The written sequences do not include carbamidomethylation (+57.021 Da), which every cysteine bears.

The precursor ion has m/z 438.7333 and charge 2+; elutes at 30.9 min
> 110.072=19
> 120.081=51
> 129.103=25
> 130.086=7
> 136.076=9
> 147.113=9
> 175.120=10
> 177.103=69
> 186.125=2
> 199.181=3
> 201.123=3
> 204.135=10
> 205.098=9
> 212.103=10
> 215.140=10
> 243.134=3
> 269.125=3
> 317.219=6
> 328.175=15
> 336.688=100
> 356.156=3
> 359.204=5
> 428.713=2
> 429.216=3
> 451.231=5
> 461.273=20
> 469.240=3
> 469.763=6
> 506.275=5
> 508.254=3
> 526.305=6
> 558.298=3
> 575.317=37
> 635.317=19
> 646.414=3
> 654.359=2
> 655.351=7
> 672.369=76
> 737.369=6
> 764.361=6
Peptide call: GFPNGSLGK
Confidence: 99%
Formula: C39H61N11O12; Calculated mass: 875.4501 Da; Taxon: Homo sapiens; Precursor neutral mass: 875.452 Da
Identified fragments: 336.69 -> y7++; 672.37 -> y7; 177.10 -> a2; 120.08 -> imm. F; 575.32 -> y6; 129.10 -> y1-H2O; 461.27 -> y5; 328.18 -> y7-NH3++; 204.14 -> y2; 212.10 -> int(PN); 205.10 -> b2; 147.11 -> y1; 130.09 -> y1-NH3; 317.22 -> y3; 269.13 -> int(PNG); 469.24 -> int(PNGSL); 356.16 -> int(PNGS); 201.12 -> int(SL); 186.13 -> y2-H2O; 654.36 -> y7-H2O

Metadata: The biological source of the sample is Homo sapiens. Fragmentation technique: HCD.